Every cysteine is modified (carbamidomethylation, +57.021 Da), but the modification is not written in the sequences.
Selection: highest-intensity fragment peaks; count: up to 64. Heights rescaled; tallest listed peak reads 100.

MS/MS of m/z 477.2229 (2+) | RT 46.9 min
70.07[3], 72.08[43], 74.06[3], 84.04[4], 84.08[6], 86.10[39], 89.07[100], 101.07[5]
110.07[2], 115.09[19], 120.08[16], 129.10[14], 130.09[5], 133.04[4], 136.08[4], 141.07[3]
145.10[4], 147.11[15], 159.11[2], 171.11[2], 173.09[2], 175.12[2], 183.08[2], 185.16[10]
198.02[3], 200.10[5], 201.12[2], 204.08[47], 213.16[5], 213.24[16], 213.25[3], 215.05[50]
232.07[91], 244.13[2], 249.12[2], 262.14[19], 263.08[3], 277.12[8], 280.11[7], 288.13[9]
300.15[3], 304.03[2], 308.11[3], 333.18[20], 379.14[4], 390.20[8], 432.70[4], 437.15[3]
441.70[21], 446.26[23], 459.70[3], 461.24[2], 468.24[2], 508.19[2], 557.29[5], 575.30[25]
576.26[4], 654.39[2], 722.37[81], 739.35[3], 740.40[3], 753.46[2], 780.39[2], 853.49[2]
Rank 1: ACFELADK
Estimated confidence: 99%
Precursor mass error: -1.2 ppm; Explained intensity: 60%; Residues whose order the peaks leave open: none
Peak identities:
232.07	b2
722.37	y6
204.08	a2
86.10	imm. L/I
575.30	y5
446.26	y4
441.70	y7(2+)
333.18	y3
262.14	y2
120.08	imm. F
147.11	y1
129.10	y1-H2O
277.12	int. FE
390.20	int. FEL
280.11	int. CF-CO
84.08	imm. K-NH3
130.09	y1-NH3
557.29	y5-H2O
379.14	b3
84.04	imm. E-H2O
133.04	imm. C(cam)
432.70	y7-H2O(2+)
437.15	int. CFE
300.15	int. LAD
308.11	int. CF
508.19	b4
461.24	int. FELA
249.12	int. FE-CO
244.13	y2-H2O

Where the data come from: Biological source: Cryptococcus neoformans VNI. Experimental condition: strain: clinical isolate 2807 (VNI); material: cytoplasmic protein extract of yeast cells; medium: minimal medium. Protein digestion was performed with trypsin. Data acquired on Q Exactive HF.